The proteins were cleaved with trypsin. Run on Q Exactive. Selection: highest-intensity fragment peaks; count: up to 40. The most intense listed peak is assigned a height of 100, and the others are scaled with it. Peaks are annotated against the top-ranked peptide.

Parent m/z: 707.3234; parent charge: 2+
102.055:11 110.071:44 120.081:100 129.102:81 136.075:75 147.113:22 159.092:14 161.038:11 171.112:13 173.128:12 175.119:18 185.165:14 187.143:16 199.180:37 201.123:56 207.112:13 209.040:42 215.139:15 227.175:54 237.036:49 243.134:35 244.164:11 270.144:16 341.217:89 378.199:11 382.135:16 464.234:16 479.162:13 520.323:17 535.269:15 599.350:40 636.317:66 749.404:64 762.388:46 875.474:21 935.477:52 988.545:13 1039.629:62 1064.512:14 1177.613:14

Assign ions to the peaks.
y1 at 147.113 | y4 at 464.234 | y5 at 535.269 | y6 at 636.317 | y7 at 749.404 | y8 at 935.477 | y9 at 1064.512 | y10 at 1177.613 | b2 at 237.036 | b4 at 479.162 | y1-18 at 129.102 | a2 at 209.040 | imm. E at 102.055 | imm. W at 159.092

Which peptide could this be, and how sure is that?
  SC(mmts)LEWLTASTEK (prob. 0.99)

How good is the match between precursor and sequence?
The mass error is +0.5 ppm, as the calculated m/z is 707.3231.

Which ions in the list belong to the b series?
b2 and b4.